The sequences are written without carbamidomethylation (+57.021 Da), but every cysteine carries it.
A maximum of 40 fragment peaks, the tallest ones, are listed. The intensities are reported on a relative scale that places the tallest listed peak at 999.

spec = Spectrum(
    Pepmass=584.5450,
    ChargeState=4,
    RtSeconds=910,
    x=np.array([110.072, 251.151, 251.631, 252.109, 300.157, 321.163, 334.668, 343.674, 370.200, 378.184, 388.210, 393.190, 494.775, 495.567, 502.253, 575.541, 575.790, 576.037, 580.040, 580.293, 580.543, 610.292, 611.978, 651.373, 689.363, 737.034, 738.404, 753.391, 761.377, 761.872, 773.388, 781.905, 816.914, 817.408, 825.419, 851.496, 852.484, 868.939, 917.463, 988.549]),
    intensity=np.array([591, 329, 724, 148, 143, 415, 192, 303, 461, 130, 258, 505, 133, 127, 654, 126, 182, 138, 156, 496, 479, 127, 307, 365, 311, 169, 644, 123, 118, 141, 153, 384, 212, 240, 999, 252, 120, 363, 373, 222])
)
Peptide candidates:
1) HLHNPSSGQNFQHLSPNRHK (confidence 99%)
Modifications: none
Formula: C100H151N37O29
Calculated monoisotopic mass: 2334.1478 Da
Bond coverage: 13 of 19
Source protein: Ankyrin repeat domain-containing protein 55 (ANKRD55, Q3KP44)
Observed mass: 2334.151 Da
Residues the ladder does not order: H1-L2, N10-F11, P16-K20
Marked peaks: y14++ (825.419), b4++ (251.631), b4 (502.253), y6 (738.404), imm H (110.072), precursor-NH3++++ (580.293), precursor-NH3++++ isotope (580.543), b3-H2O (370.200), y13++ (781.905), y16++ (917.463), y5 (651.373), y15++ (868.939), b2 (251.151), y11++ (689.363), y16+++ (611.978), b6++ (343.674), b3 (388.210), y7 (851.496), y14-NH3++ isotope (817.408), y8 (988.549), y14-NH3++ (816.914), b6-H2O++ (334.668), precursor-H2O++++ (580.040), y13-NH3++ (773.388), internal HN (252.109), b5++ (300.157), y8++ (494.775), b7-H2O++ (378.184), b11++ (610.292), b13+++ (495.567), y12++ (753.391)

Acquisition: Derived from Homo sapiens. Proteins were digested with trypsin. Frag. method: HCD.